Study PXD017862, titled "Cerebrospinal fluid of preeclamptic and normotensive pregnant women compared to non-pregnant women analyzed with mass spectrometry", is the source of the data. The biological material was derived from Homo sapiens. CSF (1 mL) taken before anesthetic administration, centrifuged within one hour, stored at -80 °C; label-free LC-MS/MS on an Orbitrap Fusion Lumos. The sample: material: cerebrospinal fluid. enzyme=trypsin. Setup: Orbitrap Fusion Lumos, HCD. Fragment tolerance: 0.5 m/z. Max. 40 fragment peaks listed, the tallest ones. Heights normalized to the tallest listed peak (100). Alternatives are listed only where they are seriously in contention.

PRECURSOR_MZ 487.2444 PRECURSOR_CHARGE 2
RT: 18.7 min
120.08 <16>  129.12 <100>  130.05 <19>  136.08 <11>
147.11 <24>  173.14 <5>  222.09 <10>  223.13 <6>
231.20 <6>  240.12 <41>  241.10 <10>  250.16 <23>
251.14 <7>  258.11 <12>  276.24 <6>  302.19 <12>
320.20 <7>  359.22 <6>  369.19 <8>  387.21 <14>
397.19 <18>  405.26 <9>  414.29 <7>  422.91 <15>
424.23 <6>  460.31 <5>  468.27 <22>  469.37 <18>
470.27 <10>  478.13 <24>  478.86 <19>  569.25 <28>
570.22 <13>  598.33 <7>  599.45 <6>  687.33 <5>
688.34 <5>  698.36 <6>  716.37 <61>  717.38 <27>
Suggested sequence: EKFTAFCK (0.99)
Modified residues: none
Elemental formula: C45H68N10O12S
Calculated monoisotopic mass: 972.4739 Da
Mass error: +0.4 ppm
Intensity explained: 70%
Cleavages seen: 7 of 7
Source protein: Prostaglandin-H2 D-isomerase (PTGDS, P41222)
Position in protein: 161-168
Organism: Homo sapiens
Precursor neutral mass: 972.474 Da
Assignments: y1-H2O (129.12), y6 (716.37), b2-H2O (240.12), y5 (569.25), y6 13C (717.38), p-H2O++ (478.13), y1 (147.11), y2 (250.16), y4 (468.27), y3 (397.19), Imm-F (120.08), y7++ (422.91), b3-H2O (387.21), y5 13C (570.22), b2 (258.11), b3 (405.26), y6-H2O (698.36), y5-H2O++ (276.24)